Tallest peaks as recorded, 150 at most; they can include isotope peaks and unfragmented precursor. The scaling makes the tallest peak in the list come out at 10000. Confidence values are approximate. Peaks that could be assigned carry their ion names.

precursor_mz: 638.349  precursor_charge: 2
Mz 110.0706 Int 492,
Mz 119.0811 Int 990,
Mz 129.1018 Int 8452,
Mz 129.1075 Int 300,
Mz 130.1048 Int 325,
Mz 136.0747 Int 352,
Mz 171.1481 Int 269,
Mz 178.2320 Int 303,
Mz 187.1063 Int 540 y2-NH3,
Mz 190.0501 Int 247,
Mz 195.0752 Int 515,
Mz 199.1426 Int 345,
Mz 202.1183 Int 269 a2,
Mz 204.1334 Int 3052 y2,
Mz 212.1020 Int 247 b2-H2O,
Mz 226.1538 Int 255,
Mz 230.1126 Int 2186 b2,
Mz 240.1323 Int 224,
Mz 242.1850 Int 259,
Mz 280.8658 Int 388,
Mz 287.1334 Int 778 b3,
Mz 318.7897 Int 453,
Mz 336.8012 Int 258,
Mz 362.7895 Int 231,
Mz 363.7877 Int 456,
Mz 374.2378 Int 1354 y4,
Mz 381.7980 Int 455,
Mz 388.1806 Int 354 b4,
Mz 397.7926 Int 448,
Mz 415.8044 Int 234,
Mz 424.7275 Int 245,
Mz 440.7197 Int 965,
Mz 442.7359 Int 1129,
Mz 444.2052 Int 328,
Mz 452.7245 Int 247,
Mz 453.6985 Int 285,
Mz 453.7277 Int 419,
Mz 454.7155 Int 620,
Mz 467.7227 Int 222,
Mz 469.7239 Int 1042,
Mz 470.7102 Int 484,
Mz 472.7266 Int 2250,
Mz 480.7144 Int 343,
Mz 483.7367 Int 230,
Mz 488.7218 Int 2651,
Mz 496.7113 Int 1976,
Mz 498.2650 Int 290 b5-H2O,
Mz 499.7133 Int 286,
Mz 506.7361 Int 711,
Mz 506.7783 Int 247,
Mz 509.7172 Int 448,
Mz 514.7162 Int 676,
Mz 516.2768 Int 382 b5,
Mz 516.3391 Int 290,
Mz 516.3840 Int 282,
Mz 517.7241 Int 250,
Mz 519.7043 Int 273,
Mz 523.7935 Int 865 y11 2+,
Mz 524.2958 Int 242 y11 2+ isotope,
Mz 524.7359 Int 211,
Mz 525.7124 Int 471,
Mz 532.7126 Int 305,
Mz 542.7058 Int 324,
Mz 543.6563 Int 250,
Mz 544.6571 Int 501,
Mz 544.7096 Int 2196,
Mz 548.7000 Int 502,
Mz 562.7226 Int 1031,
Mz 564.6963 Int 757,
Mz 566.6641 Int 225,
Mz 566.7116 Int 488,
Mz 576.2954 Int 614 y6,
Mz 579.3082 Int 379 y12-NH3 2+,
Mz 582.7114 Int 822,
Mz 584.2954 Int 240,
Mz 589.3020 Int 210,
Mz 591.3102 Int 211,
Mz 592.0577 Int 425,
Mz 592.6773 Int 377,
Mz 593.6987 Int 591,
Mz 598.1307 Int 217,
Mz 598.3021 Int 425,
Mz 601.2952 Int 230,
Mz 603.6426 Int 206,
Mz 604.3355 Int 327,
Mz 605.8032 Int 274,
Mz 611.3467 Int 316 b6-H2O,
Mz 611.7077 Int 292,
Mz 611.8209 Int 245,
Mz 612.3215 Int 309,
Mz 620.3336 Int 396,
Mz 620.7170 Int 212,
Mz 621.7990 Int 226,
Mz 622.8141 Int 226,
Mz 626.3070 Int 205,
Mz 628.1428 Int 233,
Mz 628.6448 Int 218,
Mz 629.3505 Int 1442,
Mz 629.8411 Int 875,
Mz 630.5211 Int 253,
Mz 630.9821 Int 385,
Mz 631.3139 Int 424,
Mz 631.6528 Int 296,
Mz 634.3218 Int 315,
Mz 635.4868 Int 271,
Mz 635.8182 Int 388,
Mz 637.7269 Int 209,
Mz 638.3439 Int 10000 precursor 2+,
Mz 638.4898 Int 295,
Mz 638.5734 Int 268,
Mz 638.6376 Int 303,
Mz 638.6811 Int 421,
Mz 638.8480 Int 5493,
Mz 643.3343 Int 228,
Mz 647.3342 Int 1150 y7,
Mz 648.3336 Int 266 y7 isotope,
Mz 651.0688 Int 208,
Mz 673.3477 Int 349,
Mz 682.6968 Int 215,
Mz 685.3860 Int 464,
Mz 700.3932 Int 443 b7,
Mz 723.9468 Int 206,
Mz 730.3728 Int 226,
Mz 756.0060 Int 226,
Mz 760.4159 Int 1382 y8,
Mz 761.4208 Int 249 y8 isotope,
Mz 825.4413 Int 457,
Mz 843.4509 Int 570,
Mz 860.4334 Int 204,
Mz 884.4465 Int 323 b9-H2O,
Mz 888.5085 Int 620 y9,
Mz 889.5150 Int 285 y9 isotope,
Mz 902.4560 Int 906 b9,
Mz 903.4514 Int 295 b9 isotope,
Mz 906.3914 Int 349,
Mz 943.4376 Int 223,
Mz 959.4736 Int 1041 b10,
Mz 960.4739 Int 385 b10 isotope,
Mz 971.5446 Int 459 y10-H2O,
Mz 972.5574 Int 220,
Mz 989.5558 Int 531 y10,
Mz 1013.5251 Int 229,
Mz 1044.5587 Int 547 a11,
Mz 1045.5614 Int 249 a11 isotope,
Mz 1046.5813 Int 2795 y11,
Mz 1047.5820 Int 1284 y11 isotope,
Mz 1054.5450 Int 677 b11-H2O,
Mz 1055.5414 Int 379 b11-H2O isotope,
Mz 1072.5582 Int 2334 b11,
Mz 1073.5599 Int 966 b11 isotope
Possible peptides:
1. TQGTKIASDGLKG (0.99)
PTMs: none
Calculated monoisotopic mass: 1274.6830 Da
Cleavages seen: 9 of 12
Observed mass: 1274.683 Da
Stretches of unproven order: T1-Q2, S8-D9, K12-G13

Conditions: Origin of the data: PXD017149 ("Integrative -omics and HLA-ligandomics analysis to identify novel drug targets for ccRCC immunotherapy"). Derived from Homo sapiens. Recorded for this sample: material: tumor tissue; clinical group: clear cell renal cell carcinoma; extract: HLA class II peptides (Tü39 and L243 immunoprecipitation). Which protease was used? None; the peptides were measured undigested. Fragmentation: HCD; instrument: LTQ Orbitrap.